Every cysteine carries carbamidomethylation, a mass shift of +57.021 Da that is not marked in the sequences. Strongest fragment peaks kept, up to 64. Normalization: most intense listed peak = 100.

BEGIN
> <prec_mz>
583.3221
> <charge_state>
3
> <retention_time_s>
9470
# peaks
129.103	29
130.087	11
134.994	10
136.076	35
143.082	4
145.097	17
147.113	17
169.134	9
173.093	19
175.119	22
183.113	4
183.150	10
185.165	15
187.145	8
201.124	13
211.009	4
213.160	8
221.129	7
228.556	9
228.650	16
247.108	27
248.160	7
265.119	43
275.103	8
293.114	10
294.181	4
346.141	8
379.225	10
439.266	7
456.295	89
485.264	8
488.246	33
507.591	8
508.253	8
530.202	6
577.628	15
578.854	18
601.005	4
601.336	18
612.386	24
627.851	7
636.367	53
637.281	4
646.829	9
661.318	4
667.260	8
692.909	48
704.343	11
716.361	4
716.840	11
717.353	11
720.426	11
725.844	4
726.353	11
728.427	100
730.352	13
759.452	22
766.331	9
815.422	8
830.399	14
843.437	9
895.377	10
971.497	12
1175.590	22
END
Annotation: 175.119 [y1], 456.295 [y4], 228.650 [y4(2+)], 612.386 [y6], 759.452 [y7], 578.854 [y10(2+)], 636.367 [y11(2+)], 692.909 [y12(2+)], 728.427 [y13(2+)], 293.114 [b2], 439.266 [y4-17], 627.851 [y11-17(2+)], 275.103 [b2-18], 346.141 [b3-18], 730.352 [b6-18], 843.437 [b7-18], 971.497 [b8-18], 1175.590 [b10-18], 265.119 [a2], 136.076 [immonium Y]
Rank 1: Q[Deamidated]YALDRIQFGVPLAR (0.99)
Elemental formula: C80H126N22O22; Intensity explained: 54%; Bond coverage: 8 of 14; Source protein: Glutaryl-CoA dehydrogenase, mitochondrial (Gcdh, Q60759); Order not fixed by the main ion series: Q1-Y2, R6-Q8, G10-V11, P12-A14

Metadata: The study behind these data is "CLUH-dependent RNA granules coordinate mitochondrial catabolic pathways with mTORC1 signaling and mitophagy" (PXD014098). Biological source: Mus musculus. Sample details: material: primary hepatocytes; genotype: liver-specific Cluh knockout. The sample was digested using trypsin. Instrument: Q Exactive (fragmentation by HCD).